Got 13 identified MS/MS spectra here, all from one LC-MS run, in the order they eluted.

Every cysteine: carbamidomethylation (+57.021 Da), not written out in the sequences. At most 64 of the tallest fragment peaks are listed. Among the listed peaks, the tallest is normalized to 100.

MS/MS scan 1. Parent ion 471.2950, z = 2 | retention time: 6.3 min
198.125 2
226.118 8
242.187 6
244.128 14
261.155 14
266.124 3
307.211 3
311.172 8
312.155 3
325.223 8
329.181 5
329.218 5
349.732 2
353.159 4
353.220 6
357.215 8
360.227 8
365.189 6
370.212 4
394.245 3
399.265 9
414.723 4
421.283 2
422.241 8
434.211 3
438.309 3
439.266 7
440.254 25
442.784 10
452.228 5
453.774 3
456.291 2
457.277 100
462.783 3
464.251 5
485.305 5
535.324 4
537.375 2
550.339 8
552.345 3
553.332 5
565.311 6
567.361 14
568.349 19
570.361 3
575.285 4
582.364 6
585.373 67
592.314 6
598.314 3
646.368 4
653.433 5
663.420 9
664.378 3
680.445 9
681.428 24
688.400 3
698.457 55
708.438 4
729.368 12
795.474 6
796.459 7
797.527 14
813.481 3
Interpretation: GSVLKPVNK (0.99)
Peak labels: {"226.118": "b3-H2O", "242.187": "internal-LK", "244.128": "b3", "261.155": "y2", "311.172": "internal-PVN", "325.223": "internal-KPV", "329.218": "a4", "349.732": "y6++", "357.215": "b4", "360.227": "y3", "399.265": "y7++", "438.309": "internal-VLKP", "439.266": "y4-H2O", "440.254": "y4-NH3", "442.784": "y8++", "457.277": "y4", "462.783": "parent-NH3++", "485.305": "b5", "568.349": "y5-NH3", "582.364": "b6", "585.373": "y5", "653.433": "a7", "663.420": "b7-H2O", "681.428": "b7", "698.457": "y6", "795.474": "b8", "797.527": "y7"}
Probable second peptide in the scan: LVHQSVMK/2 at m/z 471.27, with y4 464.251, b5 565.311, y5 592.314, b6 664.378, y6 729.368

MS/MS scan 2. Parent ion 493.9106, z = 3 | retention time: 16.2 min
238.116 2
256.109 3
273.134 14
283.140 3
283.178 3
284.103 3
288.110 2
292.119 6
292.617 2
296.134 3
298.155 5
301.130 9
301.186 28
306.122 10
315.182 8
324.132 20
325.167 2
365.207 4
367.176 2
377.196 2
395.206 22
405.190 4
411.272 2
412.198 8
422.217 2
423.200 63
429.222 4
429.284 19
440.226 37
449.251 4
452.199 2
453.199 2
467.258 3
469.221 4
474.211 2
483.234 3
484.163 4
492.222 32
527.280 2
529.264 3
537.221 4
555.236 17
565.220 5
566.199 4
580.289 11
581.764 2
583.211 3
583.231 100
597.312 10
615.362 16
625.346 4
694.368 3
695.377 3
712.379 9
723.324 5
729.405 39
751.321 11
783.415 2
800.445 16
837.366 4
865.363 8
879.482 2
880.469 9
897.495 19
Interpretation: HGEVCPANWKPGK (0.99)
Peak labels: {"273.134": "internal-NW-CO", "283.140": "internal-PAN", "283.178": "y3-H2O", "292.119": "b5++", "296.134": "a3", "301.130": "internal-NW", "301.186": "y3", "306.122": "b3-H2O", "315.182": "internal-WK", "324.132": "b3", "365.207": "y6++", "395.206": "a4", "405.190": "b4-H2O", "411.272": "y4-H2O", "423.200": "b4", "429.222": "internal-NWK", "429.284": "y4", "449.251": "y8++", "469.221": "internal-PANW", "529.264": "y9++", "555.236": "a5", "565.220": "b5-H2O", "581.764": "b10-NH3++", "583.231": "b5", "597.312": "internal-PANWK", "615.362": "y5", "694.368": "internal-PANWKP", "712.379": "y6-NH3", "723.324": "a7", "729.405": "y6", "751.321": "b7", "783.415": "y7-NH3", "800.445": "y7", "837.366": "a8", "865.363": "b8", "880.469": "y8-NH3", "897.495": "y8"}

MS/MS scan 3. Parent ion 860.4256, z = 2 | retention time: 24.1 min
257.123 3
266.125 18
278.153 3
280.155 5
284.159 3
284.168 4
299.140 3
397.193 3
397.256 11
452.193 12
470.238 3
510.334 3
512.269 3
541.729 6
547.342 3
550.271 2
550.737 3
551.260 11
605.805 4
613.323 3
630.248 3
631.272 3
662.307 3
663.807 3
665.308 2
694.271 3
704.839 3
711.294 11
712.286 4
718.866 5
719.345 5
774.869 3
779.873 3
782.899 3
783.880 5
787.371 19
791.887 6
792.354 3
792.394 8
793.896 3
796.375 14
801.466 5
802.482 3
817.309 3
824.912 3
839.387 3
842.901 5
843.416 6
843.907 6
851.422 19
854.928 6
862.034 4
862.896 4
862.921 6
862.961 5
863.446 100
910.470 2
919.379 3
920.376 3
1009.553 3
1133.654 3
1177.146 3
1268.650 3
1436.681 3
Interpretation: HQADVCHAYQILHK (0.99)
Peak labels: {"266.125": "b2", "284.168": "y2", "397.256": "y3", "452.193": "b4", "510.334": "y4", "541.729": "b9++", "551.260": "b5", "662.307": "b11++", "694.271": "b6-NH3", "711.294": "b6", "718.866": "y12-H2O++", "719.345": "y12-NH3++", "782.899": "y13-H2O++", "787.371": "b13++", "791.887": "y13++", "792.394": "y13++ iso1", "801.466": "y6", "851.422": "parent-H2O++", "919.379": "b8", "920.376": "b8 iso1", "1009.553": "y8", "1268.650": "y10", "1436.681": "b12"}

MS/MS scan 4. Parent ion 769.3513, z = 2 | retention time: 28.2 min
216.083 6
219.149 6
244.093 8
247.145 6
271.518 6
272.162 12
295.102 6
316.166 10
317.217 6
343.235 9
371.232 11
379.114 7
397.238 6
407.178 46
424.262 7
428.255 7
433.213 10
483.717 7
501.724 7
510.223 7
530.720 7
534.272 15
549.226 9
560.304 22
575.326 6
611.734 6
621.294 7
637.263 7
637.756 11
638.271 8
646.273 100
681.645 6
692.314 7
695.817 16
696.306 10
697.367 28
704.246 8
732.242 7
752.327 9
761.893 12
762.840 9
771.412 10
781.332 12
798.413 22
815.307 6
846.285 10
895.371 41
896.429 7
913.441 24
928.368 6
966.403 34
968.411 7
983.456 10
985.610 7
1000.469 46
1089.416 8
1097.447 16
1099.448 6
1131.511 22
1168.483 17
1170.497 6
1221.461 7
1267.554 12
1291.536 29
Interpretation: FVCMSDTHNEIGK (0.90)
Peak labels: {"219.149": "a2", "244.093": "internal-NE", "247.145": "b2", "317.217": "y3", "379.114": "internal-CMS", "407.178": "b3", "428.255": "y4-H2O", "560.304": "y5", "637.263": "y11-H2O++", "637.756": "y11-NH3++", "646.273": "y11++", "695.817": "y12++", "697.367": "y6", "798.413": "y7", "913.441": "y8", "983.456": "y9-NH3", "1000.469": "y9", "1131.511": "y10", "1221.461": "b10", "1291.536": "y11"}
Probable second peptide in the scan: SAIVAMANCSTGSNR/2 at m/z 769.85, with b3 272.162, b4 371.232, y4 433.213, y6 621.294, y7 781.332, y8 895.371, y9 966.403, y10 1097.447, y11 1168.483, y12 1267.554

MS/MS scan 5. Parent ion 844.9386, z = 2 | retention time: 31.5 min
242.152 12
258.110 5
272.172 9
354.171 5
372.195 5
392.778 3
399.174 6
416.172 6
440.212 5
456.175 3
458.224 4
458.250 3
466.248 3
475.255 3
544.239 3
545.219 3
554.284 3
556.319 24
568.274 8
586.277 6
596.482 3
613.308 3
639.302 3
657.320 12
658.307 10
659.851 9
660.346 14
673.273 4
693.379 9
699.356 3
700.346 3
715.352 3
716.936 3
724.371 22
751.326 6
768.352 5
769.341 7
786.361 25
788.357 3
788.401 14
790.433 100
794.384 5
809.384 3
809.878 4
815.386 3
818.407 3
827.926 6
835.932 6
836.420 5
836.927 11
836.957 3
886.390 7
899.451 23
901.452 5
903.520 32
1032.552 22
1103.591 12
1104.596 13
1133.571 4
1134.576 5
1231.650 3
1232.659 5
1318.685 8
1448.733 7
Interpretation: IQESQAELPHGNIPR (0.99)
Peak labels: {"242.152": "b2", "258.110": "internal-QE", "272.172": "y2", "354.171": "b3-NH3", "440.212": "b4-H2O", "458.224": "b4", "556.319": "y5", "568.274": "b5-H2O", "586.277": "b5", "639.302": "b6-H2O", "657.320": "b6", "659.851": "y12++", "660.346": "y12++ iso1", "693.379": "y6", "700.346": "b13-H2O++", "715.352": "y13-H2O++", "724.371": "y13++", "768.352": "b7-H2O", "769.341": "b7-NH3", "786.361": "b7", "788.401": "y14++", "790.433": "y7", "835.932": "parent-H2O++", "836.420": "parent-NH3++", "899.451": "b8", "903.520": "y8", "1032.552": "y9", "1103.591": "y10", "1104.596": "y10 iso1", "1133.571": "b10", "1231.650": "y11", "1232.659": "y11 iso1", "1318.685": "y12"}

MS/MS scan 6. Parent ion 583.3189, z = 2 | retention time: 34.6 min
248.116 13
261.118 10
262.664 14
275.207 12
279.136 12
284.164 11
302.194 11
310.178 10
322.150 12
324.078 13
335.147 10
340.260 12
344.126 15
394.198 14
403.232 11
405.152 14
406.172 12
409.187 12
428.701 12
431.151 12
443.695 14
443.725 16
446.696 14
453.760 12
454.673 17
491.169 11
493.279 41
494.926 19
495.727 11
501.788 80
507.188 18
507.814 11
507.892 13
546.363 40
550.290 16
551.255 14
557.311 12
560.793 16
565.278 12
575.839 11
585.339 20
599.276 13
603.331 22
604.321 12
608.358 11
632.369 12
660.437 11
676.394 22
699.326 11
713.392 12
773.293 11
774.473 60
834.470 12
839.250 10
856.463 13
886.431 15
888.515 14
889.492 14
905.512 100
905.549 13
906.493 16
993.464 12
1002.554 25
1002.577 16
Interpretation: YPMDLGTIKK (0.99)
Peak labels: {"275.207": "y2", "344.126": "internal-PMD", "493.279": "y9-NH3++", "501.788": "y9++", "507.188": "b4", "546.363": "y5", "774.473": "y7", "905.512": "y8", "1002.554": "y9"}

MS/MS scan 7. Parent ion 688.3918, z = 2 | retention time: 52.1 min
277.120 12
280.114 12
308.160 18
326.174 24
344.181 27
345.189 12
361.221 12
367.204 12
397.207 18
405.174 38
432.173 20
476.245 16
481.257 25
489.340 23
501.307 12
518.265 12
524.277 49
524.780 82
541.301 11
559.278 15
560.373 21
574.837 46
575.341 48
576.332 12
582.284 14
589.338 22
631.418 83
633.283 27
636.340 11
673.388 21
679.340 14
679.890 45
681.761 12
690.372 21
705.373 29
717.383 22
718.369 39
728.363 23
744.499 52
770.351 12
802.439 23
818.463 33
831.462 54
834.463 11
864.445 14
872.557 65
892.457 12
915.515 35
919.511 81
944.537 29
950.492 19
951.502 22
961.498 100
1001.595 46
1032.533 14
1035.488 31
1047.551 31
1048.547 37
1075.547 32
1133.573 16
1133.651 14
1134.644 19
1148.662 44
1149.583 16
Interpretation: LETITLENTTLK (0.90)
Peak labels: {"326.174": "b3-H2O", "344.181": "b3", "576.332": "y5", "705.373": "y6", "818.463": "y7", "919.511": "y8", "1133.651": "y10"}

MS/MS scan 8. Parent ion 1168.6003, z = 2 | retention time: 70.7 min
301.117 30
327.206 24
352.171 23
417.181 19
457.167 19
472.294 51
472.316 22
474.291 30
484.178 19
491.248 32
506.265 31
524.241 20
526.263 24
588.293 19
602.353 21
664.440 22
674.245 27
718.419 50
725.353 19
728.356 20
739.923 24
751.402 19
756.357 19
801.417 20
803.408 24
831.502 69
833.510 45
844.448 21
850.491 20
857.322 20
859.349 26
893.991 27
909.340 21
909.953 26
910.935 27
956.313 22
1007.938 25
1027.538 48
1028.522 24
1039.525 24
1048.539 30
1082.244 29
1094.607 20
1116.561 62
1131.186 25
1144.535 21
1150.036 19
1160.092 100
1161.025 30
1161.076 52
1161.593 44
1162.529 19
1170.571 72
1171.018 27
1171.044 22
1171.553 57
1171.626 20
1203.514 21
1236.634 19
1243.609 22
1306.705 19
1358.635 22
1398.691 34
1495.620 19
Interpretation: VKYDVIIFDVNNNDSQSPLR (0.90)
Peak labels: {"472.294": "y4", "506.265": "b4", "718.419": "b6", "831.502": "b7", "1144.535": "y10", "1160.092": "parent-NH3++", "1243.609": "y11", "1306.705": "b11", "1358.635": "y12"}

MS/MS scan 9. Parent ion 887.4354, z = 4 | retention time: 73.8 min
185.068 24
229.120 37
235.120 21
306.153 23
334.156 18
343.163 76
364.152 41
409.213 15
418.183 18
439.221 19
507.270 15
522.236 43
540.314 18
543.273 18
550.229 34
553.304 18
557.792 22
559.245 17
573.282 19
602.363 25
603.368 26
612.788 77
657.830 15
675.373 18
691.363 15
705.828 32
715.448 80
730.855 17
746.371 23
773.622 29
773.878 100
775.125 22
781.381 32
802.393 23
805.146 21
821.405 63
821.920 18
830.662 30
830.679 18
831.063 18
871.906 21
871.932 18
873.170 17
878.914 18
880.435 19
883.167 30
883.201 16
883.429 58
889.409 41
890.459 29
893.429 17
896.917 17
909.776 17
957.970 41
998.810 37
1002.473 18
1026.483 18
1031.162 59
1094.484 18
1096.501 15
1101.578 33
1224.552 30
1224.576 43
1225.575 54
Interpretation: LDNIPHMATGSSTGHICIWNLDTCHLISQVR (0.90)
Peak labels: {"229.120": "b2", "343.163": "b3", "439.221": "b4-NH3", "553.304": "b5", "602.363": "y5", "612.788": "b12++", "715.448": "y6", "821.405": "b7", "883.167": "parent-NH3++++", "896.917": "b17++", "957.970": "y15++", "998.810": "y26+++", "1031.162": "y27+++", "1224.576": "b12", "1225.575": "b12 iso1"}

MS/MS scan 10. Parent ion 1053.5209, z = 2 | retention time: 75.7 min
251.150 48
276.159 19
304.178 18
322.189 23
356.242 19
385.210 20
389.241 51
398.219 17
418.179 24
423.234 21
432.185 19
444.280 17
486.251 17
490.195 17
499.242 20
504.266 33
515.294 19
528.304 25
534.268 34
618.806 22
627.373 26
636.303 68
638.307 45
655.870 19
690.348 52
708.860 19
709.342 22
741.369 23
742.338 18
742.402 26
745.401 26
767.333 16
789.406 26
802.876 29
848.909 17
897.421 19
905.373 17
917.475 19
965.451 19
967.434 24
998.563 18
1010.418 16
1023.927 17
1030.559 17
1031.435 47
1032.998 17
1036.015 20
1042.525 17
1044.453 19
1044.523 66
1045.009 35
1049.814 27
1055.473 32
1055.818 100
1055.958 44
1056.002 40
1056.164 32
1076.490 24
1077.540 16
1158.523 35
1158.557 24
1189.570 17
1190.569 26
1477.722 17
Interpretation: HLATGNFDGYIQVWDLEK (0.99)
Peak labels: {"251.150": "b2", "276.159": "y2", "304.178": "b3-H2O", "322.189": "b3", "389.241": "y3", "423.234": "b4", "486.251": "y4-H2O", "504.266": "y4", "690.348": "y5", "708.860": "b13++", "741.369": "b7", "789.406": "y6", "917.475": "y7", "1030.559": "y8", "1044.523": "parent-H2O++", "1045.009": "parent-NH3++", "1076.490": "b10", "1189.570": "b11"}

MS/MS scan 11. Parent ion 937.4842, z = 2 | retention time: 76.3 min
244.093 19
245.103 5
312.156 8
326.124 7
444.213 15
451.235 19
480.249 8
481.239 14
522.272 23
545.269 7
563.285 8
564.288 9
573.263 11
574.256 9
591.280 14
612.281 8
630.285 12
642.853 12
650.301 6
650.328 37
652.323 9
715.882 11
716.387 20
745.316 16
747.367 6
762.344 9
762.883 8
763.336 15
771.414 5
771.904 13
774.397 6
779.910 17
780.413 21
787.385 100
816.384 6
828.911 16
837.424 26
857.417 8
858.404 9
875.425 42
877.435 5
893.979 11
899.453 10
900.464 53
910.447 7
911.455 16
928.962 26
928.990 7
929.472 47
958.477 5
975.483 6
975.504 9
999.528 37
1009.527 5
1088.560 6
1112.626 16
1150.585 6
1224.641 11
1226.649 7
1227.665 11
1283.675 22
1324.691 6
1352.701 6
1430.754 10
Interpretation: SLDQFGNLVLHQAFER (0.99)
Peak labels: {"244.093": "internal-DQ", "444.213": "b4", "451.235": "y3", "522.272": "y4", "563.285": "a5", "573.263": "b5-H2O", "574.256": "b5-NH3", "591.280": "b5", "630.285": "b6-H2O", "650.328": "y5", "715.882": "y12++", "745.316": "b7-NH3", "762.344": "b7", "779.910": "y13++", "780.413": "y13++ iso1", "787.385": "y6", "828.911": "y14-NH3++", "837.424": "y14++", "857.417": "b8-H2O", "858.404": "b8-NH3", "875.425": "b8", "893.979": "y15++", "900.464": "y7", "928.962": "parent-NH3++", "929.472": "parent-NH3++ iso1", "999.528": "y8", "1112.626": "y9", "1224.641": "b11", "1226.649": "y10", "1283.675": "y11", "1352.701": "b12", "1430.754": "y12"}

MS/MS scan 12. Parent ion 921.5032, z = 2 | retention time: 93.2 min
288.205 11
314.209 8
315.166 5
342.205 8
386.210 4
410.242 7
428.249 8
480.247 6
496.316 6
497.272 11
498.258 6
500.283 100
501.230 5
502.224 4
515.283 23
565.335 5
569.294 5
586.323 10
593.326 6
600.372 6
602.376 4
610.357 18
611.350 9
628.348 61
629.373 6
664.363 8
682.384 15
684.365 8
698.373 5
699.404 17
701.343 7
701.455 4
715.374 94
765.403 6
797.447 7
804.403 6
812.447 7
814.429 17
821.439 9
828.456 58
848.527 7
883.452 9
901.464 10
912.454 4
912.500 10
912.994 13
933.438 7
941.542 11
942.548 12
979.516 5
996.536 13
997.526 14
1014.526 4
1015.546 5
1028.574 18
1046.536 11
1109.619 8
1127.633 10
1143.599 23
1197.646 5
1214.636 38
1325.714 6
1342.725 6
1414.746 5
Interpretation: SLLNSLADSLLSQPDLR (0.99)
Peak labels: {"288.205": "y2", "314.209": "b3", "315.166": "internal-LNS", "386.210": "y3-NH3", "410.242": "b4-H2O", "428.249": "b4", "497.272": "b5-H2O", "498.258": "b5-NH3", "500.283": "y4", "515.283": "b5", "610.357": "b6-H2O", "611.350": "b6-NH3", "628.348": "y5", "664.363": "y12++", "682.384": "b7-NH3", "699.404": "b7", "715.374": "y6", "812.447": "y15-H2O++", "814.429": "b8", "821.439": "y15++", "828.456": "y7", "883.452": "b9-H2O", "901.464": "b9", "912.500": "parent-H2O++", "912.994": "parent-NH3++", "941.542": "y8", "942.548": "y8 iso1", "996.536": "b10-H2O", "997.526": "b10-NH3", "1028.574": "y9", "1109.619": "b11-H2O", "1127.633": "b11", "1143.599": "y10", "1197.646": "b12-NH3", "1214.636": "y11", "1325.714": "b13-NH3", "1342.725": "b13", "1414.746": "y13"}

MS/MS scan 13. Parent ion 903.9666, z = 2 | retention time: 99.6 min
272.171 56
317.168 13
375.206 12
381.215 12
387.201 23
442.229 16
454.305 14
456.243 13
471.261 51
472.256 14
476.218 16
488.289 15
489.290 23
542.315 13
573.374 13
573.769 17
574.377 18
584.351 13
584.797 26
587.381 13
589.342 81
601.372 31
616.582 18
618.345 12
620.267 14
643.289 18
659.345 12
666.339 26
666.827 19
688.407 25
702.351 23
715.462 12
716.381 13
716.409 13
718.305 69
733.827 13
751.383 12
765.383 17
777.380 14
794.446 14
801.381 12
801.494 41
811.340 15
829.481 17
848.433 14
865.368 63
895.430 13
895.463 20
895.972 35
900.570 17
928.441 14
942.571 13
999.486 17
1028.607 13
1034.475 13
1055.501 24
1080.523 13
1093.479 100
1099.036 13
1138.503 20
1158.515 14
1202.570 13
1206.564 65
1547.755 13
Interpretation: FILNLLDLFDSEDPR (0.99)
Peak labels: {"272.171": "y2", "387.201": "y3", "454.305": "internal-ILNL", "456.243": "internal-NLLD", "471.261": "b4-NH3", "488.289": "b4", "573.374": "a5", "584.351": "b5-NH3", "601.372": "b5", "718.305": "y6", "765.383": "y13-NH3++", "829.481": "b7", "865.368": "y7", "895.463": "parent-NH3++", "895.972": "parent-NH3++ iso1", "942.571": "b8", "1093.479": "y9", "1206.564": "y10"}

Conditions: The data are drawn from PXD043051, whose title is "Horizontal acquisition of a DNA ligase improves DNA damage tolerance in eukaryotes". The sample was prepared from Adineta vaga. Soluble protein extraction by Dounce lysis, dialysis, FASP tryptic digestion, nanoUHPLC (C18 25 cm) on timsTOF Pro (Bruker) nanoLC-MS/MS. The sample: material: whole animal soluble protein extract. Protein cleavage by trypsin. Spectrometer: timsTOF Pro.